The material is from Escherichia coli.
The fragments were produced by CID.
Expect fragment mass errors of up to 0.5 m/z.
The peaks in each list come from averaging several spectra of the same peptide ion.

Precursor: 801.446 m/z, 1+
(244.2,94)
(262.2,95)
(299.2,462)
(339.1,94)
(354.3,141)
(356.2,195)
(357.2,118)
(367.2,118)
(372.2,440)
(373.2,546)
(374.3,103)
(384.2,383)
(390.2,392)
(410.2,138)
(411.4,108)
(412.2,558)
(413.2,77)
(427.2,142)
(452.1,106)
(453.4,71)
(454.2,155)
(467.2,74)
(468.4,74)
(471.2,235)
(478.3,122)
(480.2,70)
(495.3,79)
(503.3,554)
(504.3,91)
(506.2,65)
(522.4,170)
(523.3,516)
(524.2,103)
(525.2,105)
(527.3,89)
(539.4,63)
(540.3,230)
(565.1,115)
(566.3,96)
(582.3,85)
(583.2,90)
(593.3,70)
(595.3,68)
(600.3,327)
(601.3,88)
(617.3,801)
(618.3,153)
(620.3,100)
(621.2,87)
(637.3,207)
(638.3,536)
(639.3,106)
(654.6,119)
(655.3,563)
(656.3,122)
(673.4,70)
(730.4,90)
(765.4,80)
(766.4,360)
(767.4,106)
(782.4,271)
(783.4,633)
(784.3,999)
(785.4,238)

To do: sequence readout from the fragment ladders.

The precursor m/z of 801.446 at charge 1+ translates to a neutral mass of 800.439 Da.

y ladder, starting at 19.018 for water plus a proton, read from the C-terminus:
y2 262.2: +243.2 = a gap that could be D + K/Q, or E + N, or G + W, or R + S
y3 390.2: +128.0 = K/Q
y4 503.3: +113.1 = L/I
y5 617.3: +114.0 = N
y6 730.4: +113.1 = L/I
MH+ minus the last y ion: 71.0 = A

b ladder as read from the N-terminus, with a proton (1.007) as the base:
b(n) 299.2: +298.2 = a stretch that the mass alone does not identify
b(n) 412.2: +113.0 = L/I
b(n) 540.3: +128.1 = K/Q
b(n) 655.3: +115.0 = D
Subtracting water and the last b ion from MH+: 128.1 = K/Q

Peptide match ALNLQDK; calc. mass 800.439 Da. The masses do not tell L from I or K from Q, so that choice is not read from the ladders.

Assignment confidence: confident
Annotated peaks: 262.2 -> y2 | 299.2 -> b3 | 372.2 -> y3-H2O | 373.2 -> y3-NH3 | 374.3 -> y3-NH3 M+1 | 384.2 -> a4 | 390.2 -> y3 | 412.2 -> b4 | 413.2 -> b4 M+1 | 503.3 -> y4 | 504.3 -> y4 M+1 | 523.3 -> b5-NH3 | 524.2 -> b5-NH3 M+1 | 540.3 -> b5 | 600.3 -> y5-NH3 | 601.3 -> y5-NH3 M+1 | 617.3 -> y5 | 618.3 -> y5 M+1 | 637.3 -> b6-H2O | 655.3 -> b6 | 656.3 -> b6 M+1 | 730.4 -> y6 | 783.4 -> prec-H2O